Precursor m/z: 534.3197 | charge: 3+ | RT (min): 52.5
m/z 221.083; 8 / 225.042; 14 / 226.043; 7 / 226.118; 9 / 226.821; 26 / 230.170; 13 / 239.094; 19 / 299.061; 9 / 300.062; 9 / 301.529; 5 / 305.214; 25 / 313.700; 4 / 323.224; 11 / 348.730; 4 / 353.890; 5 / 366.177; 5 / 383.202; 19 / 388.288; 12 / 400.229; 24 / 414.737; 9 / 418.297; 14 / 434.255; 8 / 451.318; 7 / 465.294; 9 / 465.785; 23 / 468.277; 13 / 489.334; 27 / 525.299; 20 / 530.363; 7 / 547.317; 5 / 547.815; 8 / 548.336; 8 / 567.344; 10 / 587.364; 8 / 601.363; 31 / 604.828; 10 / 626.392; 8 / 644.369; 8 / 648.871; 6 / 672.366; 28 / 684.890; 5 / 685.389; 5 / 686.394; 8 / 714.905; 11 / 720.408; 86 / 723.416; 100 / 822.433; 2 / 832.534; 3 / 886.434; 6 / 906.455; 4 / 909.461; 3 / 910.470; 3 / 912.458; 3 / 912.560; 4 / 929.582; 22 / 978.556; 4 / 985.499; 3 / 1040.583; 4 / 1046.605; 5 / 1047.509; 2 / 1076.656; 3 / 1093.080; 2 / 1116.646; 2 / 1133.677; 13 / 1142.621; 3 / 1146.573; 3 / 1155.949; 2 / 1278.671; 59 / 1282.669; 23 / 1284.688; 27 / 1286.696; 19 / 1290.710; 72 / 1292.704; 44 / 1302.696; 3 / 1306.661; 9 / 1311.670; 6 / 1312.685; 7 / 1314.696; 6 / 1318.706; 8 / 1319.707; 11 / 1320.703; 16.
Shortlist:
1. [+304.2071]-YGFPK[+304.2071]PQR | secure, 99%
PTMs: a TMTpro tag on the N-terminus and a TMTpro tag on K5; Formula: C63[13C]14H119N15[15N]4O17; Precursor mass error: -0.6 ppm; Backbone bonds with an ion: 5 of 7; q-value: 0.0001; Protein match: Transcriptional regulator, MerR family (merR, Q6MPC6); Location: 34-41; Neutral mass: 1599.937 Da; Residues the ladder does not order: P6-R8
Annotated peaks: 305.214 is intact tag | 383.202 is y3-NH3 | 400.229 is y3 | 465.294 is y5 2+ | 468.277 is b1 | 525.299 is b2 | 567.344 is y7 2+ | 601.363 is b5 2+ | 644.369 is a3 | 672.366 is b3 | 832.534 is y4 | 912.560 is y5-NH3 | 929.582 is y5 | 1076.656 is y6 | 1116.646 is y7-NH3 | 1133.677 is y7

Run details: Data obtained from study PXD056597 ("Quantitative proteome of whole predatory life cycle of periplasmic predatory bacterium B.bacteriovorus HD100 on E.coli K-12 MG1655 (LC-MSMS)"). Sample origin: Bdellovibrio bacteriovorus HD100. The sample: strain: HD100 and K-12 MG1655; material: cell pellet; genotype: wild type; medium: Ca/HEPES buffer. The peptides result from digestion with trypsin. Which instrument? Orbitrap Fusion Lumos.